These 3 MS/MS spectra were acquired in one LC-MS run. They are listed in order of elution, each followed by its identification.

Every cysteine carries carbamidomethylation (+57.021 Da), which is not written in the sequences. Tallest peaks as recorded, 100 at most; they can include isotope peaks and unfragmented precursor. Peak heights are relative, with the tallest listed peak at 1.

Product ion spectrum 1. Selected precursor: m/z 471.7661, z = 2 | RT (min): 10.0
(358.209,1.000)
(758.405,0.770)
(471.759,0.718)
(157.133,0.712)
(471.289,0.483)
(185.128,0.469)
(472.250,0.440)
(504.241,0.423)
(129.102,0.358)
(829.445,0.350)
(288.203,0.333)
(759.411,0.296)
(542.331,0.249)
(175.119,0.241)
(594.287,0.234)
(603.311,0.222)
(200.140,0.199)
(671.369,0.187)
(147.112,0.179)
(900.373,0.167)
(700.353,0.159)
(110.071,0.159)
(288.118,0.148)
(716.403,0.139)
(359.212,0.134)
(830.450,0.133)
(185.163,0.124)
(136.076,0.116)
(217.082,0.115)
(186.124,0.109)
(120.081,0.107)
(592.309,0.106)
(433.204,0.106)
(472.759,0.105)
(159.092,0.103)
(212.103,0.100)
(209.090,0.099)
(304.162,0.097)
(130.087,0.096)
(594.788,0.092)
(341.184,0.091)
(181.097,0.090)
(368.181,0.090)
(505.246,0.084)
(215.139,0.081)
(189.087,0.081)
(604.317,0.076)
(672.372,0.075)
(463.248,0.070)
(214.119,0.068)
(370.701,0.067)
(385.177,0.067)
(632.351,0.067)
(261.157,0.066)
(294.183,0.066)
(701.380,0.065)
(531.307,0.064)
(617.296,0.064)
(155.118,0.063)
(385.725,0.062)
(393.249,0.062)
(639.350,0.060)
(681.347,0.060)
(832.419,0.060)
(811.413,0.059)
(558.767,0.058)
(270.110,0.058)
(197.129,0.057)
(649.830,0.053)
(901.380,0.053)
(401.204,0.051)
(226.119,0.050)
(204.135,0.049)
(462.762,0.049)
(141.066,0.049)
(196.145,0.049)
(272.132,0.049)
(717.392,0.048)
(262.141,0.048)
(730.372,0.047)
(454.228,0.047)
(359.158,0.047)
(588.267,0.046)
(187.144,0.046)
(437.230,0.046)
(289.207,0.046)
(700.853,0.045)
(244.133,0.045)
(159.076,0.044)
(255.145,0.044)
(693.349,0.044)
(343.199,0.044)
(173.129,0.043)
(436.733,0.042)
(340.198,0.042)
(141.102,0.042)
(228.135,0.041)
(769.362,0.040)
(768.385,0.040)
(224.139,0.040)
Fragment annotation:
147.11 → y1
261.16 → y2
358.21 → y3
542.33 → y5
671.37 → y6
758.41 → y7
829.45 → y8
185.13 → b2
401.20 → b4
129.10 → y1-H2O
130.09 → y1-NH3
340.20 → y3-H2O
341.18 → y3-NH3
370.70 → y7-H2O^2+
454.23 → b5-H2O
157.13 → a2
462.76 → prec-H2O^2+
270.11 → ASE-H2O internal
288.12 → ASE internal
359.16 → ASEA internal
359.21 → y3 13C
672.37 → y6 13C
759.41 → y7 13C
830.45 → y8 13C
Peptide matches:
1. LASEALPNK | 99%
Calculated mass: 941.5182 Da | Explained intensity: 41% | Precursor neutral mass: 941.518 Da | Stretches of unproven order: A5-L6

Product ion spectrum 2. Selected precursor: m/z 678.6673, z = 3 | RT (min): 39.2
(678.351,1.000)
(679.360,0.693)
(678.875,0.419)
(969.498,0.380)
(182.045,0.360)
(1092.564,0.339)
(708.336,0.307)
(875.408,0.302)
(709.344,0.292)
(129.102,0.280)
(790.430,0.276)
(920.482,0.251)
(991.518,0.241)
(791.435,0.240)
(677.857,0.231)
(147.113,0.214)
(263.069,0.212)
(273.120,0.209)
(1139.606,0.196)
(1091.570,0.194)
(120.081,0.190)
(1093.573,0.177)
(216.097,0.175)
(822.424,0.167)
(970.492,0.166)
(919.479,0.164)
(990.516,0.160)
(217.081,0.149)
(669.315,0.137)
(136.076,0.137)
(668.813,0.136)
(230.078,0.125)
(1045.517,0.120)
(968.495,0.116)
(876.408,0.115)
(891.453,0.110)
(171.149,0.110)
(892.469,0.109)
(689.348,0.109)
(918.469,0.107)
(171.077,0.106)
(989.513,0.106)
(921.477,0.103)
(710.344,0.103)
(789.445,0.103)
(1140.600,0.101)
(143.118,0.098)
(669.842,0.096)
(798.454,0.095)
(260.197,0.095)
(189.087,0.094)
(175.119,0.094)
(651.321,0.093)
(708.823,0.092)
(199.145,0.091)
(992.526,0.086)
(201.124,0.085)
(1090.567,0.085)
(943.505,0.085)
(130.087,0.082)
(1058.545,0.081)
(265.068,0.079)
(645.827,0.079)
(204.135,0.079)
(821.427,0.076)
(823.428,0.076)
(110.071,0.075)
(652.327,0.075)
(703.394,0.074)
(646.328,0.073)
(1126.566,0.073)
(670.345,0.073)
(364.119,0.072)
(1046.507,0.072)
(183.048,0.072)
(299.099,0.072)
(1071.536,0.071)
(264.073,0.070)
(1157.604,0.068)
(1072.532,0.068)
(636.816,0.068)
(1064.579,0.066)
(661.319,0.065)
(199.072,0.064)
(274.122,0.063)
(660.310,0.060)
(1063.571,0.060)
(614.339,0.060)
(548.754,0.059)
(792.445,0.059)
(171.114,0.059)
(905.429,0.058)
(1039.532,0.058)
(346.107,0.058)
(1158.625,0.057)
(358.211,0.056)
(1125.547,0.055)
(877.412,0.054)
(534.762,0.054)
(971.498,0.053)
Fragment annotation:
147.11 → y1
689.35 → y6
875.41 → y8
1045.52 → y10
217.08 → b2
660.31 → b7
1046.51 → b11
129.10 → y1-H2O
130.09 → y1-NH3
199.07 → b2-H2O
189.09 → a2
876.41 → y8 13C
877.41 → y8 13C2
Peptide matches:
1. SEVTGSVTDLGLGEGEQEVK | 90%
Calculated mass: 2032.9801 Da | Explained intensity: 12% | Precursor neutral mass: 2032.980 Da | Stretches of unproven order: S1-E2, V3-V7, T8-L10, G13-E14, G15-V19
Likely interfering peptide: SQGIFIGGGNTFR (2+, m/z 677.35): y1 175.12, b2 216.10, b3 273.12, y6 651.32, y8 821.43, y9 968.50

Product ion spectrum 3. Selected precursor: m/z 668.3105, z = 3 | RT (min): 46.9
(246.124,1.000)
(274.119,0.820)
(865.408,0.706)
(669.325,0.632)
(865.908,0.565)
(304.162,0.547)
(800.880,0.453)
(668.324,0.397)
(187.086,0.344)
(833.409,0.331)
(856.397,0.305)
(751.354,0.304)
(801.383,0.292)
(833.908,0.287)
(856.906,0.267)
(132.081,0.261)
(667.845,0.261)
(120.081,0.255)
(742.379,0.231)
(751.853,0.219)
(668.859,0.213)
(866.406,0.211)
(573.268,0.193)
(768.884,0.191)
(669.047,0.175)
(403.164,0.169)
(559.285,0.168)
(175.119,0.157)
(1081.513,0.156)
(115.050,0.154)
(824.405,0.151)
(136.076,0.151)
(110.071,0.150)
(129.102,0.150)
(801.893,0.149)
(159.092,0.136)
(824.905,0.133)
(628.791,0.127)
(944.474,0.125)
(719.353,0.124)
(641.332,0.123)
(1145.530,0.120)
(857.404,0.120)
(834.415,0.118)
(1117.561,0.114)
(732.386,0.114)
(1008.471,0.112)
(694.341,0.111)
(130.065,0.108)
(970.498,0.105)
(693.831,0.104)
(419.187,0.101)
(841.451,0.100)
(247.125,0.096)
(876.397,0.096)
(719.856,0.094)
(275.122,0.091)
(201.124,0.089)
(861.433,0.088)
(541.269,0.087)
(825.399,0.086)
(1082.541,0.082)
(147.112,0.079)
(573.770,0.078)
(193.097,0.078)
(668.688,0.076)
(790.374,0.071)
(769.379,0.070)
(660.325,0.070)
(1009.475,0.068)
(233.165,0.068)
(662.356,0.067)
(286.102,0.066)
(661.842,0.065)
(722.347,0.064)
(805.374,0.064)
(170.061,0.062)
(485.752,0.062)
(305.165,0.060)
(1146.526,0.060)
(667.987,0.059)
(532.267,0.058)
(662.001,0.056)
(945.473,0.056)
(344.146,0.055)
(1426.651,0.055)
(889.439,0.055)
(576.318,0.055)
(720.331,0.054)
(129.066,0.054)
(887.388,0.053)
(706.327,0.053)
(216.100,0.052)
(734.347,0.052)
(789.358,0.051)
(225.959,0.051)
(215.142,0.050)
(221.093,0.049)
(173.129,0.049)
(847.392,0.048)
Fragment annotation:
175.12 → y1
304.16 → y2
419.19 → y3
532.27 → y4
732.39 → y6
861.43 → y7
1008.47 → y8
1145.53 → y9
573.27 → y9^2+
693.83 → y11^2+
751.35 → y12^2+
800.88 → y13^2+
865.41 → y14^2+
274.12 → b2
403.16 → b3
944.47 → y8-CH4SO
541.27 → y9-CH4SO^2+
628.79 → y10-NH3^2+
661.84 → y11-CH4SO^2+
719.35 → y12-CH4SO^2+
768.88 → y13-CH4SO^2+
833.41 → y14-CH4SO^2+
856.40 → y14-H2O^2+
246.12 → a2
173.13 → SL-CO internal
201.12 → SL internal
344.15 → EVD internal
110.07 → immonium H
159.09 → immonium W
247.13 → a2 13C
275.12 → b2 13C
305.17 → y2 13C
573.77 → y9^2+ 13C
719.86 → y12-CH4SO^2+ 13C
751.85 → y12^2+ 13C
801.38 → y13^2+ 13C
833.91 → y14-CH4SO^2+ 13C
834.42 → y14-CH4SO^2+ 13C2
856.91 → y14-H2O^2+ 13C
857.40 → y14-H2O^2+ 13C2
865.91 → y14^2+ 13C
866.41 → y14^2+ 13C2
945.47 → y8-CH4SO 13C
1009.48 → y8 13C
1146.53 → y9 13C
Peptide matches:
1. SWEVDLQHM[Oxidation]ESLIDER | 99%
Calculated mass: 2001.9102 Da | Explained intensity: 59% | Precursor neutral mass: 2001.910 Da | Stretches of unproven order: S1-W2, L6-Q7, S11-L12

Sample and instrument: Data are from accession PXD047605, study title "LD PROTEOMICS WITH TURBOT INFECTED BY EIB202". The sample was sourced from Scophthalmus maximus. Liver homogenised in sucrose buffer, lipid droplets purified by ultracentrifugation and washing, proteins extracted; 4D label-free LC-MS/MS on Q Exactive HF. Sample conditions: material: liver lipid droplets; time: 48 hours post-injection; treatment: PBS injection (control). Proteins were digested with trypsin. The mass spectrometer used was Q Exactive HF, with HCD as the fragmentation method.